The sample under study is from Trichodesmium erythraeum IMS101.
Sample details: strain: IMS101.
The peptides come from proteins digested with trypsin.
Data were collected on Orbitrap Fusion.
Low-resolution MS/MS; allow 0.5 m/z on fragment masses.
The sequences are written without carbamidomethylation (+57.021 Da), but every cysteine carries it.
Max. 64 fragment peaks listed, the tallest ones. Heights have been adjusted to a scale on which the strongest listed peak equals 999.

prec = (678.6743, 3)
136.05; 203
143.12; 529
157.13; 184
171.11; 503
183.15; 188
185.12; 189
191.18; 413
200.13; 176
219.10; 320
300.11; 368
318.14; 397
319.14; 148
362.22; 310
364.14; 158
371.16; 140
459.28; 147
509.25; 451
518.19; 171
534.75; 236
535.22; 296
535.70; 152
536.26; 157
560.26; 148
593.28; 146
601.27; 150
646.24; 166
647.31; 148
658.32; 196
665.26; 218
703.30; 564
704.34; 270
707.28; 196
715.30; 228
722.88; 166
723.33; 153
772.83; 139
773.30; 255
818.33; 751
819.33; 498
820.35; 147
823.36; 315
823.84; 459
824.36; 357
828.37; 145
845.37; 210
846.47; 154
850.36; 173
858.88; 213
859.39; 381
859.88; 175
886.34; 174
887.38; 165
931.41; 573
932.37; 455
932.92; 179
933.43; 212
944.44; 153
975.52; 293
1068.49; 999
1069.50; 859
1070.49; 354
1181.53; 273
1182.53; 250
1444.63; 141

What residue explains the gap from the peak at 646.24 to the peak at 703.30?
Gap of 57.06 observed, consistent with residue mass 57.02 for glycine (G).

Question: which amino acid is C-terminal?
Lysine [K].

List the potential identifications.
VAFATTDFIHIDGHFGSAK
Chance of being right: 99%

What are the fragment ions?
a2 (143.12), b2 (171.11), y2-H2O (200.13), b3-H2O (300.11), b3 (318.14), y4 (362.22), b4-H2O (371.16), y5 (509.25), y10²⁺ (535.22), y6 (646.24), y12²⁺ (665.26), y7 (703.30), y7 iso1 (704.34), y14²⁺ (773.30), y8 (818.33), y8 iso1 (819.33), y15²⁺ (823.84), y16²⁺ (859.39), y9 (931.41), y17²⁺ (932.92), b18²⁺ (944.44), y10 (1068.49), y10 iso1 (1069.50), y11 (1181.53), y11 iso1 (1182.53)

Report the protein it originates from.
NifX (nifX, Q9KJL6), residues 3 to 21.

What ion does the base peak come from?
The ion observed at m/z 1068.49 is y10. It represents the last 10 residues (HIDGHFGSAK), charge 1+.